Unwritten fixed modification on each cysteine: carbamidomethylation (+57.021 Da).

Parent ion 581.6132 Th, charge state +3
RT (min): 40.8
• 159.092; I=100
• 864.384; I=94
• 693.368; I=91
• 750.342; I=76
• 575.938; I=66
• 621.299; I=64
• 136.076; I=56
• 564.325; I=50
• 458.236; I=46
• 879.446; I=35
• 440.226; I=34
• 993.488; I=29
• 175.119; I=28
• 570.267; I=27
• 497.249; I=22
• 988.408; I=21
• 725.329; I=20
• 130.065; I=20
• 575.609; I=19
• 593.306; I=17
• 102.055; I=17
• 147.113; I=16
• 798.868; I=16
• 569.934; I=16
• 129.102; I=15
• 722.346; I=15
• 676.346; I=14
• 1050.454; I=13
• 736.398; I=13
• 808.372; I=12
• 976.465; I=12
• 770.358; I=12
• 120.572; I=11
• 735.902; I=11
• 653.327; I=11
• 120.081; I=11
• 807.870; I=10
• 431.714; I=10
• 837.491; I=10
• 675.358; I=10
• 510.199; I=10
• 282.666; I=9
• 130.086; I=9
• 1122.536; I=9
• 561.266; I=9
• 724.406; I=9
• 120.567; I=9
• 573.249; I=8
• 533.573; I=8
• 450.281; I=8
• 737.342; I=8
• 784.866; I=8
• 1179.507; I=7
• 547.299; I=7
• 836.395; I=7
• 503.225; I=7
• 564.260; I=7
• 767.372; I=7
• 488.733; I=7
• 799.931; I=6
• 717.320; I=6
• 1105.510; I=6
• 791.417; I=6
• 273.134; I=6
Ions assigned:
ion	m/z
y1	147.113
y3	450.281
y4	564.325
y4++	282.666
y5	693.368
y6	879.446
y6++	440.226
y7	993.488
y7++	497.249
y8	1122.536
y11++	737.342
b4	458.236
b5	621.299
b6	750.342
b7	864.384
b8	1050.454
b9	1179.507
b11++	725.329
b12++	798.868
y1-H2O	129.102
y1-NH3	130.086
y4-NH3	547.299
y5-H2O	675.358
y5-NH3	676.346
y6-NH3++	431.714
y7-NH3	976.465
y7-NH3++	488.733
y8-NH3	1105.510
a5	593.306
a6	722.346
a7	836.395
prec-H2O+++	575.609
prec-NH3+++	575.938
imm E	102.055
imm F	120.081
imm Y	136.076
imm W	159.092
Possible sequences:
  (ac)-RASTYENWENRFK [more likely than not, 80%]
Precursor neutral mass: 1741.818 Da

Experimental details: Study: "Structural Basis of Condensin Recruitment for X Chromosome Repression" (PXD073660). The sample is from Caenorhabditis elegans. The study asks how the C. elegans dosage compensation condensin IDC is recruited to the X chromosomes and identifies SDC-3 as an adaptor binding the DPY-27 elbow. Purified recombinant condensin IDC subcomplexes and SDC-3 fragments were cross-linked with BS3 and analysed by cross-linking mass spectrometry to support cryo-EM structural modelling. Sample conditions: treatment: BS3 cross-linking; dose: 0.5 mM BS3; extract: in-gel trypsin digest of cross-linked bands. The protease used was trypsin. Data were collected on Orbitrap Ascend.